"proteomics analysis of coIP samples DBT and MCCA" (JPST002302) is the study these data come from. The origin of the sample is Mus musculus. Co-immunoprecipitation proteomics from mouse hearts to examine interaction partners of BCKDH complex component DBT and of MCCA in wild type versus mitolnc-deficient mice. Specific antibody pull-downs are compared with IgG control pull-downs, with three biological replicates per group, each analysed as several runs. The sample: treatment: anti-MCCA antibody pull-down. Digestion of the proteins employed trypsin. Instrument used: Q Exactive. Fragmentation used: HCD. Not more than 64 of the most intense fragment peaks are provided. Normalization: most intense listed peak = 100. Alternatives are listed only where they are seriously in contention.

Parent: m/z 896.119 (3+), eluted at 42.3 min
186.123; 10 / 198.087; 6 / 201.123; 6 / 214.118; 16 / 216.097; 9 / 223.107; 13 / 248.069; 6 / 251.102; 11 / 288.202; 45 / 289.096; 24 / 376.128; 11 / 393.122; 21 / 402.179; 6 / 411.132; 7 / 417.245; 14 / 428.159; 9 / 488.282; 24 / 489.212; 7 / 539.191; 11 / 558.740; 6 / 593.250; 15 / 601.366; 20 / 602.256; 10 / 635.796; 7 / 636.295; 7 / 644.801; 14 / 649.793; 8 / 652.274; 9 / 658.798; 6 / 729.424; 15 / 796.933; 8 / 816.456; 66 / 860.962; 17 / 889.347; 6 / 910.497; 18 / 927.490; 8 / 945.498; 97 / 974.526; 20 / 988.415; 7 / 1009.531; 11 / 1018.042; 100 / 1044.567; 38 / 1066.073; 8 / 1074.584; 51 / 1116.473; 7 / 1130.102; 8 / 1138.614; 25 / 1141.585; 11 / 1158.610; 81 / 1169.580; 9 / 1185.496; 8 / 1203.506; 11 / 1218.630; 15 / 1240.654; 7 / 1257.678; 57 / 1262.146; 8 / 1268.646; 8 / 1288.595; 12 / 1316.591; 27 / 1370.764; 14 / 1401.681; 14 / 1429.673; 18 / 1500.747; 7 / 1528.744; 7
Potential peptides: no confident match